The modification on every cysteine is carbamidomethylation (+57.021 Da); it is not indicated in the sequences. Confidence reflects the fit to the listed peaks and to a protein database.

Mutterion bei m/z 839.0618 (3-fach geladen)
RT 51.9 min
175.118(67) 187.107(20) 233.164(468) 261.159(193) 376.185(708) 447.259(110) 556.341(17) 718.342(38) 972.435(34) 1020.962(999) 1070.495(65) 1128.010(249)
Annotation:
- 175.118: y_1
- 233.164: a_2
- 261.159: b_2
- 376.185: b_3
- 718.342: y_14 2+
- 972.435: y_18 2+
- 1020.962: y_19 2+
- 1070.495: y_20 2+
- 1128.010: y_21 2+
Candidate peptides: {"FIDVPYETDEEREAAAGVGGYAR": "90%"}
Chemical formula: C110H163N29O39
Theoretical neutral mass: 2514.1663 Da
Explained intensity: 95%
Bond coverage: 6 of 22
Neutral mass: 2514.164 Da
Order not fixed by the main ion series: F1-I2, Y6-D9, E10-A22

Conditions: Enzyme used for proteolysis: trypsin. The experiment used Q Exactive as its mass spectrometer.